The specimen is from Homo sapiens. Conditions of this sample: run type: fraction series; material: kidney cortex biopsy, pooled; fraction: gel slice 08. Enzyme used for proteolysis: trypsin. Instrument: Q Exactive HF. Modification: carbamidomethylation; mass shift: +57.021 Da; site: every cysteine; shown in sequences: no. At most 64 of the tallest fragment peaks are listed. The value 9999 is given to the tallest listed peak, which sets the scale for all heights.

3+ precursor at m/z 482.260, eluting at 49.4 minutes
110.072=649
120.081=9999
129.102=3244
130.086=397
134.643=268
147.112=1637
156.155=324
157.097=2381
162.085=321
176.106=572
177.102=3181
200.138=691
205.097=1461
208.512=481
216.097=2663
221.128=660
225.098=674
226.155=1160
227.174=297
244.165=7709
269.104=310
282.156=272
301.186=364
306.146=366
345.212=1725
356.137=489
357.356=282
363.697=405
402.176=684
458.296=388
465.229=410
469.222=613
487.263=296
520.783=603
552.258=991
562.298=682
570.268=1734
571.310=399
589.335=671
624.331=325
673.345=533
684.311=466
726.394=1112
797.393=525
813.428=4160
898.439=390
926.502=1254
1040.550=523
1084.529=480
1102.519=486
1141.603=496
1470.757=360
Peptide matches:
1. VGFTNISHMLTPK: 99%
Chemical formula: C65H105N17O18S
Calculated mass: 1443.7544 Da
Matched intensity: 81%
Taxon: Homo sapiens
Measured neutral mass: 1443.758 Da
Fragment matches: {"147.112": "y1+", "244.165": "y2+", "345.212": "y3+", "458.296": "y4+", "589.335": "y5+", "726.394": "y6+", "363.697": "y6++", "813.428": "y7+", "926.502": "y8+", "1040.550": "y9+", "520.783": "y9++", "1141.603": "y10+", "571.310": "y10++", "673.345": "y12++", "157.097": "b2+", "130.086": "y1-NH3+", "226.155": "y2-H2O+", "562.298": "y10-H2O++", "129.102": "a2+", "177.102": "int GF-CO", "205.097": "int GF", "216.097": "int TN", "225.098": "int SH", "269.104": "int HM", "306.146": "int GFT", "356.137": "int SHM", "469.222": "int ISHM", "110.072": "immonium H", "120.081": "immonium F"}